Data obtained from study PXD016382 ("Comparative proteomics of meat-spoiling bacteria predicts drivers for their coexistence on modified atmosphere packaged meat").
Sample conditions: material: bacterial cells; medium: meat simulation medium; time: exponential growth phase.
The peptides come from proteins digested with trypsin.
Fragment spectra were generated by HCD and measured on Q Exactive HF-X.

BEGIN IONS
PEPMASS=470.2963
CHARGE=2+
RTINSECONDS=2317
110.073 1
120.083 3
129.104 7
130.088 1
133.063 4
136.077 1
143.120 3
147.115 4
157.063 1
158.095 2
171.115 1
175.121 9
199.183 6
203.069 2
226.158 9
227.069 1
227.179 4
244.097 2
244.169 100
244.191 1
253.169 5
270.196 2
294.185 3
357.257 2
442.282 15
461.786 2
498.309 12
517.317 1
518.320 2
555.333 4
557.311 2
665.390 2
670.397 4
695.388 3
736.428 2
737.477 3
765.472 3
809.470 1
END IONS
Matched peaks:
m/z 158.10: y1-NH3
m/z 175.12: y1
m/z 253.17: b2-NH3
m/z 270.20: b2
m/z 442.28: y4
m/z 461.79: precursor-NH3^2
m/z 498.31: b4
m/z 555.33: b5
m/z 557.31: y5
m/z 670.40: y6
m/z 737.48: a7
m/z 765.47: b7
m/z 809.47: y7-NH3
Plausible peptides:
1) LRIDGPLR: 99%
Modifications: none
Calculated mass: 938.5661 Da
Error: +12.6 ppm
Matched intensity: 28%
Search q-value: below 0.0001
Precursor neutral mass: 938.578 Da
Stretches of unproven order: L1-R2, P6-L7